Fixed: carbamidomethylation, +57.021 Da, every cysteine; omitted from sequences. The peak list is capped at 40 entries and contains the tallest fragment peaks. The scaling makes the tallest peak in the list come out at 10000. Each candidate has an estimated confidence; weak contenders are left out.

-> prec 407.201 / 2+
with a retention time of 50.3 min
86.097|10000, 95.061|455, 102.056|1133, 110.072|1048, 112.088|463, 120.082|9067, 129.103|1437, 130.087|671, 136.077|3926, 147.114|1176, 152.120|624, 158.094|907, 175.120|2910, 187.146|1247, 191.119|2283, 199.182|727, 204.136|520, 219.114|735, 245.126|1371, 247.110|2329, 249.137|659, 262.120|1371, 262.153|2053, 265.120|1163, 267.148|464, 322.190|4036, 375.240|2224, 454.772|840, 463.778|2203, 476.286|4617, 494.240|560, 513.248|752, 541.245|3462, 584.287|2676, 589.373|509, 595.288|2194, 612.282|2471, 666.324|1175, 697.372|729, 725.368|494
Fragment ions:
  175.120 y_1 +R
  322.190 y_2 +F
  494.240 y_4 +GD
  595.288 y_5 +T
  666.324 y_6 +A
  219.114 b_2 +FA
  158.094 y_1-NH3
  191.119 a_2
  112.088 imm R-NH3
  120.082 imm F
Top hit: FATGDFR [0.99]
Calculated mass: 812.3817 Da | Matched intensity: 31% | Source protein: WD repeat-containing protein 92 (101742869, A0A8R2AJV3) | Neutral mass: 812.387 Da

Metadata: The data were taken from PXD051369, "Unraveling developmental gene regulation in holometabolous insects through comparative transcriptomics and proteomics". Organism(s): Bombyx mori. Experimental condition: material: whole animal; time: egg, freshly laid (white); stage: egg. The digestion used trypsin. The instrument was Orbitrap Exploris 480, and the fragmentation method was HCD.